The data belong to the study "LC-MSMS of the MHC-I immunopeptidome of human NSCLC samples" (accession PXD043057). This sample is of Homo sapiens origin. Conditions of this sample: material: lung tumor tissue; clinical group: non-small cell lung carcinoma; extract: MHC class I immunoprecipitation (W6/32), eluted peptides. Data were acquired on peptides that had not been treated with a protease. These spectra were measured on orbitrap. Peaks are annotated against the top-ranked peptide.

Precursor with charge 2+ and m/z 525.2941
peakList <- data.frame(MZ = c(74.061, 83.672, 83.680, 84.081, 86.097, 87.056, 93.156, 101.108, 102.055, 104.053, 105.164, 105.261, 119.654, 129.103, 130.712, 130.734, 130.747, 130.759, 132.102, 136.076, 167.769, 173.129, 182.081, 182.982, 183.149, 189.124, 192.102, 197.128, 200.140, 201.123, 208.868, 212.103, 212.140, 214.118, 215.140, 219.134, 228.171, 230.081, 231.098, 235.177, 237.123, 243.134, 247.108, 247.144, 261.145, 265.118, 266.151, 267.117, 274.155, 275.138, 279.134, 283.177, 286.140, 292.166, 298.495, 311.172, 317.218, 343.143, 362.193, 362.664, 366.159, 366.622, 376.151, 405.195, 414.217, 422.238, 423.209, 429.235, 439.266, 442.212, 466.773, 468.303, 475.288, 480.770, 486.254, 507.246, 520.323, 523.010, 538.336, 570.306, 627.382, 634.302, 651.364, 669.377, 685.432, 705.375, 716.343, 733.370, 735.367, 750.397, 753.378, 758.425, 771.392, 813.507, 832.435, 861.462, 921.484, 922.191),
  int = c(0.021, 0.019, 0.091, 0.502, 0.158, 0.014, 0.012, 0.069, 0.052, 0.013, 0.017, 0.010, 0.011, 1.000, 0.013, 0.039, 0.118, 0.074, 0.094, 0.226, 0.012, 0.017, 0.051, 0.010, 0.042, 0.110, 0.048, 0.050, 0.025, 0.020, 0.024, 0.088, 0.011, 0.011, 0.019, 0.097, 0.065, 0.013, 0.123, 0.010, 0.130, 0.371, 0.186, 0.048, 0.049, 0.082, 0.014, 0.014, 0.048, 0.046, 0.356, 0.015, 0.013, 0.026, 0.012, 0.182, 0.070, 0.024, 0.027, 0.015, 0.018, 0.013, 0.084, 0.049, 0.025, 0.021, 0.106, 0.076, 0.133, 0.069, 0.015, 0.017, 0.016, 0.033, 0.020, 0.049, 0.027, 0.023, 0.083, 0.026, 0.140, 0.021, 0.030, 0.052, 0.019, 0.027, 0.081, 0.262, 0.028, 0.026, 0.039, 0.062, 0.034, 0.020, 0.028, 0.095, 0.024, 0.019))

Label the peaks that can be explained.
ion	m/z
immonium K-NH3	84.081
immonium N	87.056
a_1	101.108
immonium M	104.053
immonium Y	136.076
y_2	189.124
b_2-H2O	274.155
b_2-NH3	275.138
b_2	292.166
PNV internal	311.172
y_3	317.218
MPN internal	343.143
b_3-H2O	405.195
b_3	423.209
PNVK internal	439.266
MPNV internal	442.212
b_8++	480.770
PNVKV internal	538.336
y_6	627.382
b_5	634.302
a_6	705.375
b_6-NH3	716.343
b_6	733.370
y_7	758.425
b_7	861.462
y_8	921.484

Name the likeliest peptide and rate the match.
KYMPNVKVA - 0.99

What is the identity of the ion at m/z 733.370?
The peak at m/z 733.370 is assigned to b_6, which represents the first 6 residues (KYMPNV), charge 1+.

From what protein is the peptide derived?
Spliceosome RNA helicase DDX39B (DDX39B, Q13838), residues 138 to 146.

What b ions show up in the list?
b2, b3, b5, b6, b7 and b8.

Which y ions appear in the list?
y2, y3, y6, y7 and y8.